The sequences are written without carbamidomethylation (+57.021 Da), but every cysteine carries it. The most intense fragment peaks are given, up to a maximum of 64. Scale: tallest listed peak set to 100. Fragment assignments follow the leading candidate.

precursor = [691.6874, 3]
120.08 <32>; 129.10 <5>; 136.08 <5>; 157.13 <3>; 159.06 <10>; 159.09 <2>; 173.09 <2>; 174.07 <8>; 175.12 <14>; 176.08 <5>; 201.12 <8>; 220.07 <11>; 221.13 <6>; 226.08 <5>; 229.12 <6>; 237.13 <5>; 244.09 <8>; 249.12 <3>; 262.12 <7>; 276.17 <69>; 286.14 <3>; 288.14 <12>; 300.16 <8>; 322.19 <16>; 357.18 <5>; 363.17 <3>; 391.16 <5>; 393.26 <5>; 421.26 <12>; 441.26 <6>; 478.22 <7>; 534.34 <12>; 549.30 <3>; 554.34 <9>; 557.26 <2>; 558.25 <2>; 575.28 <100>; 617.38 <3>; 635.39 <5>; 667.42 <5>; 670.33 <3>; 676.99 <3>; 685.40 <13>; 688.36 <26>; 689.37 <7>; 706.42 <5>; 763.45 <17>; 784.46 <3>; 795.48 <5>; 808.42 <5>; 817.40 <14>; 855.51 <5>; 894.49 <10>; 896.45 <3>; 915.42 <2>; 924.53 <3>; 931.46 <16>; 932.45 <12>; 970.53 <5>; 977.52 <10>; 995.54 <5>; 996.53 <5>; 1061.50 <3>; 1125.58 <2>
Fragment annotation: y1 175.12, y2 276.17, y4 478.22, y5 575.28, y5^2 288.14, y6 688.36, y7 817.40, y8 931.46, b3 322.19, b4 421.26, b5 534.34, b6 635.39, b7 706.42, b8 763.45, b9 894.49, b10 995.54, y5-H2O 557.26, y5-NH3 558.25, y9-NH3 1061.50, b6-H2O 617.38, b10-H2O 977.52, a2 157.13, a4 393.26, internal TA 173.09, internal TF-CO 221.13, internal NE-H2O 226.08, internal HV 237.13, internal NE 244.09, internal TF 249.12, internal FN 262.12, internal NEL 357.18, internal TFN 363.17, internal FNE 391.16, imm. F 120.08, y6 M+1 689.37, y8 M+1 932.45, b10 M+1 996.53
ID: LAHVLTAGMTFNELPSDTR 99%
PTMs: none
Chemical formula: C90H145N25O29S
Calculated mass: 2072.0361 Da
Backbone bonds with an ion: 15 of 18
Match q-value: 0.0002
Protein: Arginine deiminase (arcA, P9WQ05)
Organism: Mycobacterium tuberculosis
Another precursor seems to contribute: LADLDAVGAAITPR/2 at m/z 691.89, with b3 300.16, y7 685.40, y8 784.46, y9 855.51, y10 970.53

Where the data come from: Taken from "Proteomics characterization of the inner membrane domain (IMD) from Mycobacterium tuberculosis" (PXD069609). The sample was prepared from Mycobacterium tuberculosis TBR27. Experimental condition: material: inner membrane domain fraction; medium: Middlebrook 7H9 with OADC. Protein cleavage by trypsin. Instrument for these spectra: Q Exactive.